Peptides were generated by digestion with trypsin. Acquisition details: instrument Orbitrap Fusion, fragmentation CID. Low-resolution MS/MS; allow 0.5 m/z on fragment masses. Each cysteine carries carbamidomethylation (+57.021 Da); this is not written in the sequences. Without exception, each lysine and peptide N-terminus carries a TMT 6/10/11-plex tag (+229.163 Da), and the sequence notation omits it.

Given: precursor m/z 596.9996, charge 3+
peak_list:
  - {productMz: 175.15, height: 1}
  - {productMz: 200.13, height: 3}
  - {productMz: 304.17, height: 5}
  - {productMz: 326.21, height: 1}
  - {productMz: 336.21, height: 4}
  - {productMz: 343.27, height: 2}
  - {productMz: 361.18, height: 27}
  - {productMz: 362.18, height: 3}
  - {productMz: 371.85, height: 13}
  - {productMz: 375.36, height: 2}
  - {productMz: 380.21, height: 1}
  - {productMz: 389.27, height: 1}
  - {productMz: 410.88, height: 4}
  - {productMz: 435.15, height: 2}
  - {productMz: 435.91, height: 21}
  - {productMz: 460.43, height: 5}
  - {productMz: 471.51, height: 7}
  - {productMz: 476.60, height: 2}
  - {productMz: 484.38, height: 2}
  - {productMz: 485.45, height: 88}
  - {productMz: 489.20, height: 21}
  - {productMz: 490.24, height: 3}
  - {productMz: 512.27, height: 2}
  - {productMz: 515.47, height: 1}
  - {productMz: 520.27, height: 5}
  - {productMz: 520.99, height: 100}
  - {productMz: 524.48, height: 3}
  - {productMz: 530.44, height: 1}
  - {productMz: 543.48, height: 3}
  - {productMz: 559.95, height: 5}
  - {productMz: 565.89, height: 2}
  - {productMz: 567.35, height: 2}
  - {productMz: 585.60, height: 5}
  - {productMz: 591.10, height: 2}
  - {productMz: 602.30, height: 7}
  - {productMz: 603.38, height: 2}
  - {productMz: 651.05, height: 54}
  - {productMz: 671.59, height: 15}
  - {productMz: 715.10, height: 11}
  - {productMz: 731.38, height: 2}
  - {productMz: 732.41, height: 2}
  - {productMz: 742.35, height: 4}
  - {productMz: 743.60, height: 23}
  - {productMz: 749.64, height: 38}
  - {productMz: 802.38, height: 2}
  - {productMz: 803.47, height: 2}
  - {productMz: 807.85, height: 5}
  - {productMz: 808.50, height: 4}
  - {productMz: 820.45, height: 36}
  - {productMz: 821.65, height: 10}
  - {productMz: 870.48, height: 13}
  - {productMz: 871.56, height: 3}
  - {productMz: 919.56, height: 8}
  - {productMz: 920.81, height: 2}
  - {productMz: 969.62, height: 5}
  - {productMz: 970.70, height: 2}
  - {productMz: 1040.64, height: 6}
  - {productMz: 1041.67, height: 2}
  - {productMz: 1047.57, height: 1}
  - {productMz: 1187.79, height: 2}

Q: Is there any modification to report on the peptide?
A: No reportable modification.

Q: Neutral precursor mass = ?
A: The expression (m/z − 1.00728) × 3 evaluates to 1787.977 Da.

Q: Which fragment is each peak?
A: y1 (175.15), y2 (304.17), y3 (361.18), y4 (489.20), y5 (602.30), y6 (749.64), y6^2+ (375.36), y7 (820.45), y7^2+ (410.88), y8 (919.56), y8^2+ (460.43), y9 (1047.57), y9^2+ (524.48), y10^2+ (559.95), b3 (543.48), b5 (742.35), b5^2+ (371.85), b6 (870.48), b6^2+ (435.91), b7 (969.62), b7^2+ (485.45), b8 (1040.64), b8^2+ (520.99), b10^2+ (651.05), b11^2+ (715.10), b12^2+ (743.60), b13^2+ (807.85), y3-H2O (343.27), y7-NH3 (803.47), y12-H2O^2+ or b4 (671.59), y3 M+1 (362.18), y4 M+1 (490.24), y5 M+1 (603.38), b6 M+1 (871.56), b7 M+1 (970.70), b8 M+1 (1041.67)

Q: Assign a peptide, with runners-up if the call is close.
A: AELQAQVAFLQGER
Match probability: 99%

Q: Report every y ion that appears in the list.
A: y1, y2, y3, y4, y5, y6, y7, y8, y9 and y10.

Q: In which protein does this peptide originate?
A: Striatin-4 (STRN4, Q9NRL3), residues 91 to 104.

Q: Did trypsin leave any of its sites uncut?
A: The peptide contains none.

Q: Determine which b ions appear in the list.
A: b3, b5, b6, b7, b8, b10, b11, b12 and b13.